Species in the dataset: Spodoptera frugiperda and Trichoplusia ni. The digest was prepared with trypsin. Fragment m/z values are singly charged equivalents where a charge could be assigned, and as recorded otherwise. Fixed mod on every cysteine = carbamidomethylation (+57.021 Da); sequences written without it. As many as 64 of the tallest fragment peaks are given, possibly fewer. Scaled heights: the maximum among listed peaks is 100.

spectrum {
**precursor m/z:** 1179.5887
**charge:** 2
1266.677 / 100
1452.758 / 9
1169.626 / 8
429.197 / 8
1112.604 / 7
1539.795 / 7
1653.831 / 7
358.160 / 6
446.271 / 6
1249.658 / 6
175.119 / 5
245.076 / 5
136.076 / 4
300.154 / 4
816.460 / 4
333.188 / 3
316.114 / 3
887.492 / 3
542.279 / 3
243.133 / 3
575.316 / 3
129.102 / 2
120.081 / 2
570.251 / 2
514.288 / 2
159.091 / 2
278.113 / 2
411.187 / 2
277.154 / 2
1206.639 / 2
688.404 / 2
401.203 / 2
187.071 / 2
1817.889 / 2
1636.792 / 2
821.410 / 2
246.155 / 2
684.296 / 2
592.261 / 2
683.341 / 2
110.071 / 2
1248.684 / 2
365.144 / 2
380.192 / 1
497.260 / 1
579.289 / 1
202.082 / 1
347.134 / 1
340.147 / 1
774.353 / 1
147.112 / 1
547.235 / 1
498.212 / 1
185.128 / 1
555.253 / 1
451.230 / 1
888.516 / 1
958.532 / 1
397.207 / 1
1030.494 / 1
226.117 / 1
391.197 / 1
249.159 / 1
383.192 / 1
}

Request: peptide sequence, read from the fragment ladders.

Precursor at m/z 1179.5887 and 2+, hence neutral mass 2357.163 Da.

Stepping through the y ions from the C-terminus, beginning from water plus a proton (19.018):
y1 175.119: +156.101 = R
y2 246.155: +71.036 = A
y3 333.188: +87.033 = S
y4 446.271: +113.083 = L/I
y5 575.316: +129.045 = E
y6 688.404: +113.088 = L/I
y 816.460: +128.056 = a mass that would fit Q, or A + G
y 887.492: +71.032 = A
y 958.532: +71.040 = A
y 1112.604: +154.072 = a mass that would fit G + P
y 1169.626: +57.022 = G
y 1266.677: +97.051 = P
y 1452.758: +186.081 = W
y 1539.795: +87.037 = S
y 1653.831: +114.036 = N
Gap from the last y ion to MH+: 704.34 = a gap, not read here

The b ions, taken from the N-terminus, build up from a proton (1.007):
b2 185.128: +184.121 = a mass that would fit A + L/I
b3 300.154: +115.026 = D
b4 429.197: +129.043 = E
b5 542.279: +113.082 = L/I

Across the two ladders, b 542.279 to the complement of y 1653.831: 163.07 = Y

The steps fix (184.121 Da)DELYNSWPG(154.072 Da)AA(128.056 Da)LELSAR, where a mass stands for residues that they leave open. I and L are not distinguished.

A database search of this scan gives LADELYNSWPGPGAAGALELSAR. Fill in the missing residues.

LA weighs 184.121, for the gap of 184.121.
PG weighs 154.074, for the gap of 154.072.
GA weighs 128.059, for the gap of 128.056.
Total: 2357.165 Da calculated, 2357.163 Da from the precursor.

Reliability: secure, 99%
Peak assignments:
| m/z | ion |
|---|---|
| 136.076 | Imm-Y |
| 159.091 | Imm-W |
| 175.119 | y1 |
| 185.128 | b2 |
| 187.071 | AD internal |
| 202.082 | NS internal |
| 226.117 | PGA internal |
| 243.133 | EL internal |
| 245.076 | DE internal |
| 246.155 | y2 |
| 249.159 | LY-28 internal |
| 277.154 | LY internal |
| 278.113 | YN internal |
| 300.154 | b3 |
| 316.114 | ADE internal |
| 333.188 | y3 |
| 340.147 | DEL-18 internal |
| 347.134 | YNS-18 internal |
| 358.160 | DEL internal |
| 365.144 | YNS internal |
| 380.192 | PGPGA internal |
| 391.197 | LYN internal |
| 401.203 | a4 |
| 411.187 | b4-18 |
| 429.197 | b4 |
| 446.271 | y4 |
| 451.230 | PGPGAA internal |
| 514.288 | a5 |
| 542.279 | b5 |
| 575.316 | y5 |
| 688.404 | y6 |
| 816.460 | y8 |
| 887.492 | y9 |
| 958.532 | y10 |
| 1112.604 | y12 |
| 1169.626 | y13 |
| 1249.658 | y14-17 |
| 1266.677 | y14 |
| 1452.758 | y15 |
| 1539.795 | y16 |
| 1636.792 | y17-17 |
| 1653.831 | y17 |